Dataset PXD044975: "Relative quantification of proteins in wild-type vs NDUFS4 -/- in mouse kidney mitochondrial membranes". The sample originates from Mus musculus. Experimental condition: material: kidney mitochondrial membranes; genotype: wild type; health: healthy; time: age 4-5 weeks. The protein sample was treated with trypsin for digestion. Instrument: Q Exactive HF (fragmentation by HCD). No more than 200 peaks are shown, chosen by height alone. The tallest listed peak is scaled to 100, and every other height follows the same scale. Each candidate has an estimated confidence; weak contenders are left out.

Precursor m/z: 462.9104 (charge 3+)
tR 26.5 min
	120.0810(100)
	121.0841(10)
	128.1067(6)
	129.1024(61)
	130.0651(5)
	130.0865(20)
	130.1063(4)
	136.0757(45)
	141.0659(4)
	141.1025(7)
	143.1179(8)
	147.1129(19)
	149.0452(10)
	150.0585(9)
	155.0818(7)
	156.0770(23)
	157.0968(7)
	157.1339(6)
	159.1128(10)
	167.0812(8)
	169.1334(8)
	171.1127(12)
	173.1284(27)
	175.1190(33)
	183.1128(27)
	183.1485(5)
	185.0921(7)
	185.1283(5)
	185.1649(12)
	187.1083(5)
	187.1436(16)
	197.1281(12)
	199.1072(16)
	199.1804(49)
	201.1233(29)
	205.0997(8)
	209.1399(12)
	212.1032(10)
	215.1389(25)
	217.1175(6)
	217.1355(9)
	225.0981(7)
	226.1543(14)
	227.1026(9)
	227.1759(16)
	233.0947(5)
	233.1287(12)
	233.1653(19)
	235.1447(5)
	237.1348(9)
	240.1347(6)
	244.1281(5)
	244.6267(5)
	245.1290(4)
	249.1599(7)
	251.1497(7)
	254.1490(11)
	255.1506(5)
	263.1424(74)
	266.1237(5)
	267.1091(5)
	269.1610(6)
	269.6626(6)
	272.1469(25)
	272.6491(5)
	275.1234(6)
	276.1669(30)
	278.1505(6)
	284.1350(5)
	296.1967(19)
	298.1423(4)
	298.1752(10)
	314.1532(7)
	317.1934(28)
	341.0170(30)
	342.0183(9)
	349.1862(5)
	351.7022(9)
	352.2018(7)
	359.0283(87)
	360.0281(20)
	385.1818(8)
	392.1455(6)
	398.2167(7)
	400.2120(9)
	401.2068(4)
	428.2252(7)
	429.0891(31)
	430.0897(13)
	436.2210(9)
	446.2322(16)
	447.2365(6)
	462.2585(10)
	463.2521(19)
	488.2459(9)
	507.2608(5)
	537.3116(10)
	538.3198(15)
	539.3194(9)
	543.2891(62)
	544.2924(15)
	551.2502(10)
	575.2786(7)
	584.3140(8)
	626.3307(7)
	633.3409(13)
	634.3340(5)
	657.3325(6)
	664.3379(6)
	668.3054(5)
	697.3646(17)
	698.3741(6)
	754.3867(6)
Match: FPKPYPNPEAAR - 0.99
Chemical formula: C65H95N17O17
Monoisotopic mass: 1385.7092 Da
Intensity explained: 30%
Protein match: Cytochrome c1, heme protein, mitochondrial (Cyc1, Q9D0M3)
Position in protein: 175-186
Taxon: Mus musculus
Neutral mass: 1385.709 Da
Cleavage: one end was not made by the enzyme
Labelled peaks:
ion	m/z
immonium F	120.0810
immonium F+i	121.0841
immonium Y	136.0757
y1	175.1190
a2	217.1355
y5-18^2	263.1424
y5^2	272.1469
y5^2+i	272.6491
PEA internal	298.1423
y3	317.1934
y4-18	428.2252
y4	446.2322
y4+i	447.2365
y5	543.2891
y5+i	544.2924
b5	633.3409
y6	657.3325
PKPYPN internal	697.3646
PKPYPN internal+i	698.3741
y7	754.3867